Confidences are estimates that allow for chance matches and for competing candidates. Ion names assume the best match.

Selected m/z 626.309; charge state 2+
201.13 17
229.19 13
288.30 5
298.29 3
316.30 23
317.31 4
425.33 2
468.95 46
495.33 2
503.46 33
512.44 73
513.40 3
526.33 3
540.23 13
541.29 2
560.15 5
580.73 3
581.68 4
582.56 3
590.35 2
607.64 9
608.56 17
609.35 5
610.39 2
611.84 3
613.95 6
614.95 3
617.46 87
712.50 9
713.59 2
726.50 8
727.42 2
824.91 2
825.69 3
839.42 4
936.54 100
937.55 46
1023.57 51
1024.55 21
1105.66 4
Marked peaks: 425.33 is y3; 540.23 is y4; 726.50 is y5; 839.42 is y6; 936.54 is y7; 468.95 is y7 2+; 1023.57 is y8; 512.44 is y8 2+; 229.19 is b2; 316.30 is b3; 526.33 is b5; 712.50 is b6; 1105.66 is b9; 503.46 is y8-H2O 2+; 298.29 is b3-H2O; 201.13 is a2; 288.30 is a3; 617.46 is prec-H2O 2+; 541.29 is y4 isotope; 713.59 is b6 isotope; 727.42 is y5 isotope; 937.55 is y7 isotope; 1024.55 is y8 isotope
Sequences that fit:
* DLSPLWDMFK 0.99
Chemical formula: C59H86N12O16S
Monoisotopic mass: 1250.6005 Da
Matched intensity: 88%
Order not fixed by the main ion series: D1-L2, M8-F9

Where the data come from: The protease used was trypsin. MS2 resolution: low (0.5 m/z tolerance).